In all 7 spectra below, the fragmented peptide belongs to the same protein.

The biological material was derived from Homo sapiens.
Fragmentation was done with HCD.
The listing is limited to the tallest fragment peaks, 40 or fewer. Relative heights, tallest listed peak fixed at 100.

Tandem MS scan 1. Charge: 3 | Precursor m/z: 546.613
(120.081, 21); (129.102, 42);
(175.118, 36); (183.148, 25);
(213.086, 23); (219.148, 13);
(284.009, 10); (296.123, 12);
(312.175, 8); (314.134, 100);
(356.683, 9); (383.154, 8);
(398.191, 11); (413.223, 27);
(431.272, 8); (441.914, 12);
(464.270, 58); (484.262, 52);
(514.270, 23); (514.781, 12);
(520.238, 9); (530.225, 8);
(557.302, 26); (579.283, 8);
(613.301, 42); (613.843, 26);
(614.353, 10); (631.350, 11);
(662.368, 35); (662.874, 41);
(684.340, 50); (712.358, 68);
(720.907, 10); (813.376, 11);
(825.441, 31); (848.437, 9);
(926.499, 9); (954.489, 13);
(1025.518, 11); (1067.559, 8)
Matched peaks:
m/z 175.118: y1
m/z 312.175: y2
m/z 356.683: b6²⁺
m/z 398.191: y7-H2O²⁺
m/z 413.223: y3
m/z 484.262: y4
m/z 613.301: y5
m/z 684.340: y6
m/z 712.358: b6
m/z 813.376: y7
m/z 825.441: b7
m/z 954.489: b8
m/z 1025.518: b9
Candidate sequences: {"ISRPEELEAEATHR": 0.99}

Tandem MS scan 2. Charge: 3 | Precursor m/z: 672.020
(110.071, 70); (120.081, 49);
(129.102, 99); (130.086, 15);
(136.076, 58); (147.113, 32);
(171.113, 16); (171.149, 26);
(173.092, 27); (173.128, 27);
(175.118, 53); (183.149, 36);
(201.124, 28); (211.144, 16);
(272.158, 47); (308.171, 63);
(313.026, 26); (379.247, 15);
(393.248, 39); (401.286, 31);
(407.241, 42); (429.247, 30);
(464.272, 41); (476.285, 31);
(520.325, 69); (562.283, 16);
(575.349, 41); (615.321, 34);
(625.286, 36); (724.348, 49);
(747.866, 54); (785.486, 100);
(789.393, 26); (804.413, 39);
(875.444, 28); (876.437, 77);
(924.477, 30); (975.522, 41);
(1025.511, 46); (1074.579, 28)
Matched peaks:
m/z 110.071: H immonium
m/z 129.102: y1-H2O
m/z 130.086: y1-NH3
m/z 136.076: Y immonium
m/z 147.113: y1
m/z 171.113: b2
m/z 308.171: b3
m/z 379.247: a4
m/z 407.241: b4
m/z 520.325: b5
m/z 615.321: y16³⁺
m/z 625.286: y5
m/z 724.348: y6
m/z 747.866: y13²⁺
m/z 804.413: y14²⁺
m/z 924.477: y8
m/z 1025.511: y9
Candidate sequences: {"IGHVLPDKETSLVDAYEK": 0.99}

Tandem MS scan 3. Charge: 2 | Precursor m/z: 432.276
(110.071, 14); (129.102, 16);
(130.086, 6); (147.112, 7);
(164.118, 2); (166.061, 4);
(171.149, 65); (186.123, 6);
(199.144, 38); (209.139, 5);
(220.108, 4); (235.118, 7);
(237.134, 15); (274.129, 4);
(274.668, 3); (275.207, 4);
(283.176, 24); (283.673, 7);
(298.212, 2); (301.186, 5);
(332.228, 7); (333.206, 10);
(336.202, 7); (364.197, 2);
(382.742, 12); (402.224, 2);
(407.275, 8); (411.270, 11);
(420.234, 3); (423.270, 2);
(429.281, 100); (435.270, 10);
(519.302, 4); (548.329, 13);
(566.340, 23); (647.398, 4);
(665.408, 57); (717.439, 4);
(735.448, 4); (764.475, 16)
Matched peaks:
m/z 110.071: H immonium
m/z 129.102: y1-H2O
m/z 130.086: y1-NH3
m/z 147.112: y1
m/z 171.149: a2
m/z 186.123: internal GK
m/z 199.144: b2
m/z 209.139: internal VH-CO
m/z 235.118: internal HP
m/z 237.134: internal VH
m/z 275.207: y2
m/z 283.176: internal PGK
m/z 283.673: y5²⁺
m/z 298.212: b3
m/z 332.228: y3
m/z 333.206: y6²⁺
m/z 336.202: internal VVH
m/z 382.742: y7²⁺
m/z 407.275: a4
m/z 411.270: y4-H2O
m/z 420.234: internal HPGK
m/z 423.270: parent-H2O²⁺
m/z 429.281: y4
m/z 435.270: b4
m/z 566.340: y5
m/z 665.408: y6
m/z 717.439: b7
m/z 764.475: y7
Candidate sequences: {"VVVHPGKK": 0.99}

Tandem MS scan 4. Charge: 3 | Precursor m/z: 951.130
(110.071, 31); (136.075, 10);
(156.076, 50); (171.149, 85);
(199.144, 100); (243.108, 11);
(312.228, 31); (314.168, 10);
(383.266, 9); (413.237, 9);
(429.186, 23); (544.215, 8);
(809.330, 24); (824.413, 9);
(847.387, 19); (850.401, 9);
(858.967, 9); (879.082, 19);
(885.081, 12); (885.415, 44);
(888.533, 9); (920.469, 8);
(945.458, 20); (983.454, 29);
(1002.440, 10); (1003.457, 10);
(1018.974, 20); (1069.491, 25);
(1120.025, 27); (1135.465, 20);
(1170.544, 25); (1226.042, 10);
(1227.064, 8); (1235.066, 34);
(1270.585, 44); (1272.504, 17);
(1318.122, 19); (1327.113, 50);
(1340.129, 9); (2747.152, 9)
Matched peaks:
m/z 110.071: H immonium
m/z 136.075: Y immonium
m/z 156.076: y1
m/z 171.149: a2
m/z 199.144: b2
m/z 243.108: y2
m/z 312.228: b3
m/z 383.266: b4
m/z 413.237: internal VLAE
m/z 429.186: y3
m/z 544.215: y4
m/z 809.330: y6
m/z 847.387: y22³⁺
m/z 858.967: b17²⁺
m/z 885.081: y23³⁺
m/z 945.458: parent-NH3³⁺
m/z 983.454: y16²⁺
m/z 1018.974: y17²⁺
m/z 1069.491: y18²⁺
m/z 1120.025: y19²⁺
m/z 1135.465: y8
m/z 1170.544: y20²⁺
m/z 1226.042: y21-H2O²⁺
m/z 1235.066: y21²⁺
m/z 1270.585: y22²⁺
m/z 1272.504: y9
m/z 1318.122: y23-H2O²⁺
m/z 1327.113: y23²⁺
m/z 1340.129: b24-NH3²⁺
Candidate sequences: {"VVLAETTTAHATLTGLHYYHQDWSH": 0.99}

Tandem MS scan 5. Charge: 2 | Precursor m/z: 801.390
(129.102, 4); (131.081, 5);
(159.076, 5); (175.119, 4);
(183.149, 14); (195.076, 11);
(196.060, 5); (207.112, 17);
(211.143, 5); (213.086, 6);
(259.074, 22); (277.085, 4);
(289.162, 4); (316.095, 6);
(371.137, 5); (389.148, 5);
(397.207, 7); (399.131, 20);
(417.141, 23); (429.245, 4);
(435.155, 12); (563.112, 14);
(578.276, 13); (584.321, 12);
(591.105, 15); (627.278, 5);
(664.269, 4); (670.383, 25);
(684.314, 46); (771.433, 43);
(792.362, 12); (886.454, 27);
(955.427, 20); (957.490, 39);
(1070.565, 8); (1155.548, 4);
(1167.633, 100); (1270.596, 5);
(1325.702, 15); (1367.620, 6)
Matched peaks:
m/z 131.081: internal GT-CO
m/z 159.076: internal GT
m/z 183.149: internal PL-CO
m/z 211.143: internal PL
m/z 213.086: b2-CH4SO
m/z 259.074: b2-H2O
m/z 277.085: b2
m/z 316.095: b3-H2O
m/z 397.207: internal PLAD
m/z 417.141: b4-H2O
m/z 435.155: b4
m/z 584.321: y11²⁺
m/z 627.278: b6-H2O
m/z 670.383: y6
m/z 771.433: y7
m/z 886.454: y8
m/z 957.490: y9
m/z 1070.565: y10
m/z 1167.633: y11
m/z 1325.702: y13
Candidate sequences: {"EM(+15.99)GTPLADTPTRPVT": 0.90}

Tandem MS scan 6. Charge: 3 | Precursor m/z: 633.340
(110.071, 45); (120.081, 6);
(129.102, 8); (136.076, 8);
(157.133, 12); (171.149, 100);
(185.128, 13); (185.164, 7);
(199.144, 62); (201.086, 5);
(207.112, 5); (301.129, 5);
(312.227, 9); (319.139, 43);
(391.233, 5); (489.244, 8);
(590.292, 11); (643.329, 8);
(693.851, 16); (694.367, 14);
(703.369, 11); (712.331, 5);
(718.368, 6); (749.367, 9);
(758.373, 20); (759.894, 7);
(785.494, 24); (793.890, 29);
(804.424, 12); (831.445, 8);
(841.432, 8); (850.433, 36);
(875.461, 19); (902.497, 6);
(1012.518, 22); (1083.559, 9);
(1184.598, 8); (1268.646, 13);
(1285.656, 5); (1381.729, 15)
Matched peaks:
m/z 110.071: H immonium
m/z 136.076: Y immonium
m/z 157.133: internal LA-CO
m/z 171.149: a2
m/z 185.128: internal LA
m/z 199.144: b2
m/z 201.086: internal AE
m/z 301.129: y2-H2O
m/z 312.227: b3
m/z 319.139: y2
m/z 489.244: y4
m/z 590.292: y5
m/z 643.329: y12²⁺
m/z 693.851: y13²⁺
m/z 703.369: y6
m/z 749.367: y14-H2O²⁺
m/z 758.373: y14²⁺
m/z 793.890: y15²⁺
m/z 804.424: y7
m/z 841.432: y16-H2O²⁺
m/z 850.433: y16²⁺
m/z 875.461: y8
m/z 1012.518: y9
m/z 1083.559: y10
m/z 1184.598: y11
m/z 1285.656: y12
Candidate sequences: {"VVLAETTTAHATLTGLHY": 0.99}

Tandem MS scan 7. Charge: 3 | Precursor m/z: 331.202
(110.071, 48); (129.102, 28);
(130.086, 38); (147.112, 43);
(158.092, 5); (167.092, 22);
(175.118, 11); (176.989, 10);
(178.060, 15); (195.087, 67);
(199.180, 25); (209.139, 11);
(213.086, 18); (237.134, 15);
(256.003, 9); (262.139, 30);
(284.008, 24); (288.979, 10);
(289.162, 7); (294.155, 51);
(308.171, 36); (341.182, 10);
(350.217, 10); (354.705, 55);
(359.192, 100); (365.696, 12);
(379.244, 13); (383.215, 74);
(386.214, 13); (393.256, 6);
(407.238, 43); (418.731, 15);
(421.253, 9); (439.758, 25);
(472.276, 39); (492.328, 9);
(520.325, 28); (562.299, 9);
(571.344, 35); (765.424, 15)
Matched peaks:
m/z 110.071: H immonium
m/z 129.102: y1-H2O
m/z 130.086: y1-NH3
m/z 147.112: y1
m/z 167.092: internal GH-CO
m/z 195.087: internal GH
m/z 199.180: a2
m/z 209.139: internal HV-CO
m/z 213.086: internal PD
m/z 237.134: internal HV
m/z 262.139: y2
m/z 294.155: internal GHV
m/z 308.171: internal IGH
m/z 341.182: y3-H2O
m/z 350.217: internal HVL
m/z 354.705: y6²⁺
m/z 359.192: y3
m/z 383.215: y7²⁺
m/z 407.238: internal IGHV
m/z 421.253: b4
m/z 439.758: y8²⁺
m/z 472.276: y4
m/z 492.328: a5
m/z 520.325: b5
m/z 571.344: y5
m/z 765.424: y7
Candidate sequences: {"IIGHVLPDK": 0.99}

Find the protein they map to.
Dihydropyrimidinase-related protein 5 (DPYSL5, Q9BPU6).

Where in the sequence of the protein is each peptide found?
IIGHVLPDK (97-105), IGHVLPDKETSLVDAYEK (98-115), ISRPEELEAEATHR (218-231), VVLAETTTAHATLTGLHY (266-283), VVLAETTTAHATLTGLHYYHQDWSH (266-290), VVVHPGKK (498-505), EMGTPLADTPTRPVT (506-520).

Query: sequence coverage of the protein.
14% of the sequence (81 out of 564 residues).